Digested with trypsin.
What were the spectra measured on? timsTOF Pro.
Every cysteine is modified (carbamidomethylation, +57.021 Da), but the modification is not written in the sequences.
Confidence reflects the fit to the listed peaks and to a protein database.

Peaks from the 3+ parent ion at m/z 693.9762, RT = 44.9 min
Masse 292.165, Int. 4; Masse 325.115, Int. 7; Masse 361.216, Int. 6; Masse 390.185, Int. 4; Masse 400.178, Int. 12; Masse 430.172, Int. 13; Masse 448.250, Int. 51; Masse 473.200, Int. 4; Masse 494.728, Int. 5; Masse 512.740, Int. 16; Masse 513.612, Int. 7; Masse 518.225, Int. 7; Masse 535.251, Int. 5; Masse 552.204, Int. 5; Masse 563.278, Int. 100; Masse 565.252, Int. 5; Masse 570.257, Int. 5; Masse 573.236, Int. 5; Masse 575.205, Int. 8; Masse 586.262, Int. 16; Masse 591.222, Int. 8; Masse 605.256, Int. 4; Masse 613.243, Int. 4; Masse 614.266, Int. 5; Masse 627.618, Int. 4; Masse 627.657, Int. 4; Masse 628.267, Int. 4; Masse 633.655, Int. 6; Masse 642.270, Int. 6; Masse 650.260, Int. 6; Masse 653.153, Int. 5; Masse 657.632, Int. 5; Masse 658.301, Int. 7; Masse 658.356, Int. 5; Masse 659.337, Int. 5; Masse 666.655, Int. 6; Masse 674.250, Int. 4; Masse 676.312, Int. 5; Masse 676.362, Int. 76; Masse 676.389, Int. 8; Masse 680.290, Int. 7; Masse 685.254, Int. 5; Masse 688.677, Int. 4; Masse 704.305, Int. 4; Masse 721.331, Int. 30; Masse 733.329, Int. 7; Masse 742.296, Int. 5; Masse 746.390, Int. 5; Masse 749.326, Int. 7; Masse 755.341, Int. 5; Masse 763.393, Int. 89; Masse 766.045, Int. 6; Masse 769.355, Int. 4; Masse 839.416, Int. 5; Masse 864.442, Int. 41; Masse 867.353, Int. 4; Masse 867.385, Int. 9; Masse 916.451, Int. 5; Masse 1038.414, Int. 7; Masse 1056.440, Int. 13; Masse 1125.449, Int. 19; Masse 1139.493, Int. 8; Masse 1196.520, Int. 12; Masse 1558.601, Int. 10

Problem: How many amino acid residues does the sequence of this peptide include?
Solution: Number of residues: 17.

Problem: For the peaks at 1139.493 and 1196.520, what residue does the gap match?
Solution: The distance between the peaks is 57.027, which fits the residue mass of glycine (G), 57.021.

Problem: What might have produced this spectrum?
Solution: YKDQWYGDCTSIDSSVR [almost certain]

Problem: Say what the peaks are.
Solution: {"361.216": "y3", "448.250": "y4", "563.278": "y5", "676.362": "y6", "763.393": "y7", "864.442": "y8", "512.740": "y9²⁺", "1139.493": "y10", "570.257": "y10²⁺", "1196.520": "y11", "680.290": "y12²⁺", "292.165": "b2", "535.251": "b4", "721.331": "b5", "1056.440": "b8", "658.356": "y6-H2O", "659.337": "y6-NH3", "518.225": "b4-NH3", "704.305": "b5-NH3", "650.260": "b10-H2O²⁺", "430.172": "int(DQW)"}

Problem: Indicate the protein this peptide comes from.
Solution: Macrophage mannose receptor 1-like (LOC115184562, A0A674BY60, Salmo trutta), residues 145 to 161; it is shared, with other genes numbering 1.